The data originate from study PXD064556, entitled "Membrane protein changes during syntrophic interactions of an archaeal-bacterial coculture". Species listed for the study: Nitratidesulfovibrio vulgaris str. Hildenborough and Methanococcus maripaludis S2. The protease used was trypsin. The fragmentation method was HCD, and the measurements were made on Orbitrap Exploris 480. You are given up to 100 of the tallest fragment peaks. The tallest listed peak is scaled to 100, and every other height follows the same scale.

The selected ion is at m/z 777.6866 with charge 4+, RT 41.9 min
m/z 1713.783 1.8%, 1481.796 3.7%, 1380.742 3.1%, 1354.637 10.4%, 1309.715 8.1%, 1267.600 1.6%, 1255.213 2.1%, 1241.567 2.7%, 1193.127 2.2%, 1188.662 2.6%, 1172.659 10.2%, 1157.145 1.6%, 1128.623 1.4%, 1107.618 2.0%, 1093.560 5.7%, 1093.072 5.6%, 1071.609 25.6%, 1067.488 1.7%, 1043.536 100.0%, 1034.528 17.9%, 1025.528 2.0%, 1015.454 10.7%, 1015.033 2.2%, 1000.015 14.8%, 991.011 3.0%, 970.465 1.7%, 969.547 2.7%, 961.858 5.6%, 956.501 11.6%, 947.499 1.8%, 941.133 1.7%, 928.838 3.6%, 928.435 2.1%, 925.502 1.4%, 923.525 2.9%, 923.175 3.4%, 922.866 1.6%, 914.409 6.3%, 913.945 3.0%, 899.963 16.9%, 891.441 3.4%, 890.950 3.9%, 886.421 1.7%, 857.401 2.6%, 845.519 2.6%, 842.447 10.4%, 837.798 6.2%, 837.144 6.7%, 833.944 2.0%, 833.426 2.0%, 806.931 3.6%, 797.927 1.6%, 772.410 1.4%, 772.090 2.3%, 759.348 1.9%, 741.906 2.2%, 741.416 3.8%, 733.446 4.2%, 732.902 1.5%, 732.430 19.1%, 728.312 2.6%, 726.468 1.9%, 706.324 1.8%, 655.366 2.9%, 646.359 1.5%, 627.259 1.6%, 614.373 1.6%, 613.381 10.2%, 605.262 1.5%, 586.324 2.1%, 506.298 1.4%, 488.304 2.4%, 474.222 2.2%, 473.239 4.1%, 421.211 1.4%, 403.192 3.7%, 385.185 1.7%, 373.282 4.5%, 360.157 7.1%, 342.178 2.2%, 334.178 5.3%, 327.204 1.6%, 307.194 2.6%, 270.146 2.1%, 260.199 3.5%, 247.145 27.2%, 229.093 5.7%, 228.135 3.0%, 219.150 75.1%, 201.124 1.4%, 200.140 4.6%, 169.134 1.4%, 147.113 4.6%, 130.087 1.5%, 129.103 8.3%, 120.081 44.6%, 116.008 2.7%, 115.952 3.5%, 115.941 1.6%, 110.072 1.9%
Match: NNISGLPVVDSNNKVLGVVSAEDISKLIGR
ID confidence: uncertain
Fragment ions:
y11 1188.66
y21(2+) 1107.62
y22(2+) +V 1157.15
y24(2+) +PV 1255.21
y24(3+) 837.14
y27(3+) +SGL 922.87
b2 +NN 229.09
b3 +I 342.18
y11-17(2+) 586.32
Probable co-eluting peptide: FVSSLDAMTAHTPEIPFDLIK [z=3] - y1 147.11, b2 247.15, y2 260.20, b3 334.18, y3 373.28, b4 421.21, y6 732.43, y7 845.52, y9 1071.61, y10 1172.66, y11 1309.72